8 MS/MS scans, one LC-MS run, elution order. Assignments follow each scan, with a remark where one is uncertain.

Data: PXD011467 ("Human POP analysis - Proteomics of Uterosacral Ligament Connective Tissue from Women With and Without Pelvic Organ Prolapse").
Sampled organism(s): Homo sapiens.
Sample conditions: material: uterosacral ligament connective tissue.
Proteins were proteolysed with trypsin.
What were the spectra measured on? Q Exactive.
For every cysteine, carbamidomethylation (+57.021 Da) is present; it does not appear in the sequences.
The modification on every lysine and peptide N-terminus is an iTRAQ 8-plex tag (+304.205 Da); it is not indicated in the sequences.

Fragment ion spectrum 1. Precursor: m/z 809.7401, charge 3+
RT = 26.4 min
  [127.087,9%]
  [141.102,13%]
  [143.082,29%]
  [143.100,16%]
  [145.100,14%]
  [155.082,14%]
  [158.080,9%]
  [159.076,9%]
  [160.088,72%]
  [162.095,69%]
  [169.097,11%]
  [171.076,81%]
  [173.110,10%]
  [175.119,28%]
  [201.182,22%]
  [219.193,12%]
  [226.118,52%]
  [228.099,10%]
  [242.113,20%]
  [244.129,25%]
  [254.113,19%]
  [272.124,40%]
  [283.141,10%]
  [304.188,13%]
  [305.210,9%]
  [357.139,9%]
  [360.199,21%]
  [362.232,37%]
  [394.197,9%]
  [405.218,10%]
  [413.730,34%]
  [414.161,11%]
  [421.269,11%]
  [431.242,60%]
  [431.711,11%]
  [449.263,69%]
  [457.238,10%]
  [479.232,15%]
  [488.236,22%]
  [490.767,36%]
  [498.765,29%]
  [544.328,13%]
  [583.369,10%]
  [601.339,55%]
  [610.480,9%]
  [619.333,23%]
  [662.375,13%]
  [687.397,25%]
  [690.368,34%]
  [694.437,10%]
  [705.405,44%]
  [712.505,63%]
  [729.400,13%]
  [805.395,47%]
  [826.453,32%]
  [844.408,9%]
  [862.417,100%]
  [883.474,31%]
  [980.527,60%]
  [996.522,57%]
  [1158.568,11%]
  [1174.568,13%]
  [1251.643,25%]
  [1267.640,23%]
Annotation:
175.119	y1 +R
362.232	b1 +G
619.333	b4 +GEA
805.395	b6 +EG
862.417	b7 +G
405.218	y3-H2O
690.368	y5-H2O
844.408	b7-H2O
305.210	tag ion
Proposed peptides:
1) GGEAEGGRPGDSTLEERTFR isolated at M+2 (prob. 0.75)

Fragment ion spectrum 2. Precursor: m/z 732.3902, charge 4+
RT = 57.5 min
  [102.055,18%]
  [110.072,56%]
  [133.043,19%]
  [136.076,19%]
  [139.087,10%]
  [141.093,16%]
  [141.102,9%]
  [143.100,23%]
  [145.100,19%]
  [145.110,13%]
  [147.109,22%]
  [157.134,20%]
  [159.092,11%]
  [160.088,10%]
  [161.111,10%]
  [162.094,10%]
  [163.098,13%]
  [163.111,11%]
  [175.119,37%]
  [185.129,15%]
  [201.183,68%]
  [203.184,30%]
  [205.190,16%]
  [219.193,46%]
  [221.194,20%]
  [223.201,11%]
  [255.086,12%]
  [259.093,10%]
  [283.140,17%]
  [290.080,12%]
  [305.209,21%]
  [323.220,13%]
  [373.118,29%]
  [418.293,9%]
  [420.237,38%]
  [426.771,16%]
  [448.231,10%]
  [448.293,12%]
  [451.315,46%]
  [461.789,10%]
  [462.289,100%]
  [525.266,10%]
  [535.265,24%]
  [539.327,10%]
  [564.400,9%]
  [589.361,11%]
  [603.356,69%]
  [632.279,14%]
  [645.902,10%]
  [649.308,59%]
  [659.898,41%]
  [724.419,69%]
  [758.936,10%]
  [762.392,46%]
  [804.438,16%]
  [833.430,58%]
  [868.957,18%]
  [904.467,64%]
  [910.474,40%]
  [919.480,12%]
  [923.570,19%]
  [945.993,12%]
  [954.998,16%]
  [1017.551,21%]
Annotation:
175.119	y1 +R
448.231	y3 +CL
535.265	y4 +S
649.308	y5 +N
762.392	y6 +L
833.430	y7 +A
904.467	y8 +A
1017.551	y9 +I
420.237	b1 +D
426.771	b2²⁺ +K
923.570	b3 +A
462.289	b3²⁺
539.327	b5²⁺ +PG
603.356	b6²⁺ +Q
659.898	b7²⁺ +L
724.419	b8²⁺ +E
804.438	b9²⁺ +C
868.957	b10²⁺ +E
919.480	b11²⁺ +T
954.998	b12²⁺ +A
632.279	y5-NH3
910.474	b11-H2O²⁺
945.993	b12-H2O²⁺
157.134	int AI-CO
185.129	int AI
283.140	int PGQ
290.080	int EC
525.266	int PGQLE
102.055	imm(E)
133.043	imm(C(cam))
305.209	tag ion
Proposed peptides:
1) DKAPGQLECETAIAALNSCLR isolated at M+1 (prob. 0.99)
Mods: only the fixed ones

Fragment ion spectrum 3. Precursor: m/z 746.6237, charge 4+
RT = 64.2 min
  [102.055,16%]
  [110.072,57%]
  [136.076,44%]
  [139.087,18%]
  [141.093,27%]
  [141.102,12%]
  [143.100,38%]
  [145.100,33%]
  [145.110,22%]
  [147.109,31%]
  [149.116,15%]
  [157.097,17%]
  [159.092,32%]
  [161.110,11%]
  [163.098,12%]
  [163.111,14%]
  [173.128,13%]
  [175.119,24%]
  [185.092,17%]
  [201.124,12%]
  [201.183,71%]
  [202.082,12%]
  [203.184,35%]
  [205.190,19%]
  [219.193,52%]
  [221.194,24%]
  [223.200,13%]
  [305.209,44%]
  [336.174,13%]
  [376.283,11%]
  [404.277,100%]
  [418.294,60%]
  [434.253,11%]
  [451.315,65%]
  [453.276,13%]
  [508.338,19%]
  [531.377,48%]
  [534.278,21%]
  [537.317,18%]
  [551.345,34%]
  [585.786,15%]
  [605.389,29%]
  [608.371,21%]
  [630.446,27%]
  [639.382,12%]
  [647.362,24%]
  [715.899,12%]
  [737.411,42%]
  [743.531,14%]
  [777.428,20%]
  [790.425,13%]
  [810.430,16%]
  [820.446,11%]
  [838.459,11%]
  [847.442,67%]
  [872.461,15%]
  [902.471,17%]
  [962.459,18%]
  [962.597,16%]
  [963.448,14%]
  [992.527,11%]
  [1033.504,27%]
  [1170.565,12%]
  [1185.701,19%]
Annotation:
175.119	y1 +R
790.425	y6
847.442	y7 +G
962.459	y8 +D
1033.504	y9 +A
1170.565	y10 +H
585.786	y10²⁺
404.277	b1 +V
551.345	b2 +F
608.371	b3 +G
737.411	b4 +E
838.459	b5 +T
820.446	b5-H2O
376.283	a1
102.055	imm(E)
110.072	imm(H)
136.076	imm(Y)
159.092	imm(W)
Proposed peptides:
1) VFGETTNSLSVAWDHADGPVQQYR isolated at M+2 (prob. 0.85)
Mods: only the fixed ones

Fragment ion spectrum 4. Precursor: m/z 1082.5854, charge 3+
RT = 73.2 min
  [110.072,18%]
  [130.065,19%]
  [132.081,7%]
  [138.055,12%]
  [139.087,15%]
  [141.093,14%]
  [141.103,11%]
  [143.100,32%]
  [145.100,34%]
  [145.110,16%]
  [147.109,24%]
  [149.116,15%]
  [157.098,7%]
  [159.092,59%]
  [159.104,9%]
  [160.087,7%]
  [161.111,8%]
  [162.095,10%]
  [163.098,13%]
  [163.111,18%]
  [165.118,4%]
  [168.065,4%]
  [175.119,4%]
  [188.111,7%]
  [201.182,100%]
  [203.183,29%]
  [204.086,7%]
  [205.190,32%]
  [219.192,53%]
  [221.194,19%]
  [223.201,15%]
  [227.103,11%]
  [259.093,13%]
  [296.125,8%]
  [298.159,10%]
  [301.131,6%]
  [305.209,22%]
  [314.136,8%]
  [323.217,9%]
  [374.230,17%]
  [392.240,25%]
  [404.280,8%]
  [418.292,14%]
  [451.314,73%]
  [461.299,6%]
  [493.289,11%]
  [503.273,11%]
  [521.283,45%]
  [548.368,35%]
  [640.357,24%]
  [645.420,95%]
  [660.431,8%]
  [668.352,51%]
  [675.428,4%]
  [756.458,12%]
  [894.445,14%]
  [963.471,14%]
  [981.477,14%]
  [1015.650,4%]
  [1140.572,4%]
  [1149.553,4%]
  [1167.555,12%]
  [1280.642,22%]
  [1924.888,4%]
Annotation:
451.314	y1 +K
548.368	y2 +P
645.420	y3 +P
323.217	y3²⁺
660.431	y6²⁺ +LKE
392.240	b1 +S
521.283	b2 +E
668.352	b3 +F
894.445	b5 +PE
981.477	b6 +S
1167.555	b7 +W
1280.642	b8 +L
756.458	y4-H2O
503.273	b2-H2O
963.471	b6-H2O
1149.553	b7-H2O
493.289	a2
640.357	a3
227.103	int PE
675.428	int LKE
159.092	imm(W)
305.209	tag ion
Proposed peptides:
1) SEFPESWLWNVEDLKEPPK isolated at M+3 (prob. 0.50)
2) SEFPESWLWN(+0.98)VEDLKEPPK isolated at M+2 (prob. 0.45)

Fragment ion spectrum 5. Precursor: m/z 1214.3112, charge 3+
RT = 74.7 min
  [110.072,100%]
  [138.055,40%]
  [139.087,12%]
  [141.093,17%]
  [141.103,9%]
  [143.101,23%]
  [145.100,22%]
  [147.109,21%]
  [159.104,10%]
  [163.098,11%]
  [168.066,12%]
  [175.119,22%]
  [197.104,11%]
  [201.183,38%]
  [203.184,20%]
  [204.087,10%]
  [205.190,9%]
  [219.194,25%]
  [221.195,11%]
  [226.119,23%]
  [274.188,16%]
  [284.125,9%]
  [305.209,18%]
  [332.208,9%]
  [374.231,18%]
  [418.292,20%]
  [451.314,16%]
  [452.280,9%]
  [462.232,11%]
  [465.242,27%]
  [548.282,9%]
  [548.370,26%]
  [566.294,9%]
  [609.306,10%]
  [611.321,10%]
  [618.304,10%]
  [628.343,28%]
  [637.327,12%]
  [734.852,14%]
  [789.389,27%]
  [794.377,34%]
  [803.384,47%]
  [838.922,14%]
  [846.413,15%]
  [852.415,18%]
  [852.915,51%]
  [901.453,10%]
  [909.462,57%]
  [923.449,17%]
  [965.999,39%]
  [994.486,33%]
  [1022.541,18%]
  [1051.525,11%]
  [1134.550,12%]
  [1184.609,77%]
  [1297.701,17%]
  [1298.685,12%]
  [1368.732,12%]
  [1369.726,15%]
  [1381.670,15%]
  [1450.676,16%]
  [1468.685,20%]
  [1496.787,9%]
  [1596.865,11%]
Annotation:
175.119	y1 +R
274.188	y2 +V
628.343	y5 +PQE
846.413	y7 +SM
1184.609	y10 +PQI
1297.701	y11 +L
1368.732	y12 +A
1496.787	y13 +Q
465.242	b1 +C
566.294	b2 +T
637.327	b3 +A
852.415	b5 +TN
923.449	b6 +A
994.486	b7 +A
1051.525	b8 +G
1381.670	b11 +TTQ
1468.685	b12 +S
803.384	b13²⁺ +H
852.915	b14²⁺ +V
909.462	b15²⁺ +L
965.999	b16²⁺ +L
1022.541	b17²⁺ +L
611.321	y5-NH3
548.282	b2-H2O
1134.550	b9-H2O
1450.676	b12-H2O
794.377	b13-H2O²⁺
226.119	int PQ
110.072	imm(H)
1369.726	y12 iso1
Proposed peptides:
1) CTATNAAGTTQSHVLLLVQALPQISMPQEVR isolated at M+2 (prob. 0.98)
Mods: only the fixed ones

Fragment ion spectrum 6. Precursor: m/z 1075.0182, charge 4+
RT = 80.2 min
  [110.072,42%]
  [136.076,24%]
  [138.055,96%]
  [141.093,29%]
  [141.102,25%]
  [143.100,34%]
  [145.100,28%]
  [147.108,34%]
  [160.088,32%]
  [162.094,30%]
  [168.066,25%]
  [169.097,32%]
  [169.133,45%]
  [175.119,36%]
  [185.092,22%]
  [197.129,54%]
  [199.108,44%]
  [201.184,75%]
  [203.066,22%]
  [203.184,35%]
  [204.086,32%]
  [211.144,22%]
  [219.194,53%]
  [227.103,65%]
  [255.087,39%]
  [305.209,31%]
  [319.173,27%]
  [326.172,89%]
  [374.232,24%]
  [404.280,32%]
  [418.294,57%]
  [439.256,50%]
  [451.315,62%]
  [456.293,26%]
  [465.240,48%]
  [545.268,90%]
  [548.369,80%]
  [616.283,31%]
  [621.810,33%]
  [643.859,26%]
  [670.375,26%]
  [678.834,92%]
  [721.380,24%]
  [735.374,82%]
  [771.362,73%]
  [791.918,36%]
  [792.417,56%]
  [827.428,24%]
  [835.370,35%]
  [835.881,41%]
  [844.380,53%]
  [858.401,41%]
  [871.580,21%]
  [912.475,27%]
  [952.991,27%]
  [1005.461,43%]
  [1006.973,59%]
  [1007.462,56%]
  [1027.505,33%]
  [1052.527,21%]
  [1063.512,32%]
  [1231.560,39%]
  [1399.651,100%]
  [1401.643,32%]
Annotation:
175.119	y1 +R
319.173	y3 +SG
160.088	y3²⁺
545.268	y5 +PE
771.362	y7 +PE
858.401	y8 +S
1005.461	y9 +F
1231.560	y11 +PE
616.283	y11²⁺
1399.651	y13 +PA
418.294	b1 +L
670.375	b3 +HD
912.475	b5 +NQ
1027.505	b6 +N(+0.98)
844.380	b13²⁺
1006.973	b16²⁺ +PVE
1063.512	b17²⁺ +L
835.370	b13-H2O²⁺
835.881	b13-NH3²⁺
326.172	int PVE
439.256	int PVEL
110.072	imm(H)
Proposed peptides:
1) LHDNQN(+0.98)GWSGDSAPVELILSDETLPAPEFSPEPESGR isolated at M+1 (prob. 0.85)
Mods: deamidation on N6

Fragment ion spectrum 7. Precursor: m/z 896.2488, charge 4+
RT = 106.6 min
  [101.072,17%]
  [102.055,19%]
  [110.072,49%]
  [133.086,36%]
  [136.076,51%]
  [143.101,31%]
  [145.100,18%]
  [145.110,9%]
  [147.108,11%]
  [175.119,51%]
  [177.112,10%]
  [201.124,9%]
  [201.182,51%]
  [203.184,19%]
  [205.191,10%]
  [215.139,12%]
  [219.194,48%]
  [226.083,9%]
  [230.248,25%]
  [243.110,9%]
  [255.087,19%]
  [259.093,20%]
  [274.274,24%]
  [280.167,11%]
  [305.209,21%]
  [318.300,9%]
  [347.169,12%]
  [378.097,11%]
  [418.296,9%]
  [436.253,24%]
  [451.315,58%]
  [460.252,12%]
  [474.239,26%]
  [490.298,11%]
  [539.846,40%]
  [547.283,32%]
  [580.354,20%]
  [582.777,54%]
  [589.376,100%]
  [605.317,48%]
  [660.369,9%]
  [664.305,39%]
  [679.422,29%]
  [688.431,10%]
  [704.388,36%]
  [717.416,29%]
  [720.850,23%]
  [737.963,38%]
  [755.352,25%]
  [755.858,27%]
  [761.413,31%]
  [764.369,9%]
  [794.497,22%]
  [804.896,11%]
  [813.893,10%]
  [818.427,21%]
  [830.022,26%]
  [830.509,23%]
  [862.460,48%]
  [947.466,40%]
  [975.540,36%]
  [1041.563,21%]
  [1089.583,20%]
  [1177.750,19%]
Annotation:
175.119	y1 +R
347.169	y3 +GD
460.252	y4 +L
547.283	y5 +S
660.369	y6 +L
761.413	y7 +T
862.460	y8 +T
975.540	y9 +L
539.846	b4²⁺
1177.750	b5 +V
589.376	b5²⁺
688.431	b7²⁺ +PT
737.963	b8²⁺ +V
794.497	b9²⁺ +L
830.022	b10²⁺ +A
679.422	b7-H2O²⁺
378.097	int DM(+15.99)D
101.072	imm(Q)
Proposed peptides:
1) KQNVVPTVLALGSDVDM(+15.99)DVLTTLSLGDR isolated at M+1 (prob. 0.99)
Mods: oxidation on M17

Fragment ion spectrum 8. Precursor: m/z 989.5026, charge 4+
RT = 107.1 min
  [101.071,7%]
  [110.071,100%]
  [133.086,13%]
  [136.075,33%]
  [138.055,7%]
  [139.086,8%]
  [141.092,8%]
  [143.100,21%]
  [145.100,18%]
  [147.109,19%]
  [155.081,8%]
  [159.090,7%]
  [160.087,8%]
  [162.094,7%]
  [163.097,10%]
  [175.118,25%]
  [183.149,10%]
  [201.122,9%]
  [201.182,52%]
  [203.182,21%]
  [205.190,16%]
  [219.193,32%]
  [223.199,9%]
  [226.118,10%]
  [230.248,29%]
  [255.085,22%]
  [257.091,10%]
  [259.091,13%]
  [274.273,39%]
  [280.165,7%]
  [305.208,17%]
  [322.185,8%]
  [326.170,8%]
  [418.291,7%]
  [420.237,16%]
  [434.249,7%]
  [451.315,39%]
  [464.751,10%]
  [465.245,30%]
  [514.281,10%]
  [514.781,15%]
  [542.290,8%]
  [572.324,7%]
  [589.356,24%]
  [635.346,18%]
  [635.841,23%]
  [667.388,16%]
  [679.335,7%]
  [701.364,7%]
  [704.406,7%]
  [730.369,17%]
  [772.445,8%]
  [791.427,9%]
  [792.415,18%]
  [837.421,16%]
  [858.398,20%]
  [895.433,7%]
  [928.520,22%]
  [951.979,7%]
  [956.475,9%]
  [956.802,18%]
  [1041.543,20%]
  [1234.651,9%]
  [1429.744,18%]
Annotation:
175.118	y1 +R
572.324	y4 +FHI
772.445	y6 +TV
928.520	y8 +GV
1429.744	y13
679.335	b4
792.415	b5 +L
465.245	b6²⁺ +H
514.781	b7²⁺ +V
635.841	b9²⁺ +LE
701.364	b10²⁺ +M
837.421	b13²⁺ +SAN
226.118	int PGA
322.185	int ALH
326.170	int PLD
110.071	imm(H)
Proposed peptides:
1) GMN(+0.98)ALHVLEMSANPLDNNGIEPGAFEGVTVFHIR (prob. 0.85)
Mods: deamidation on N3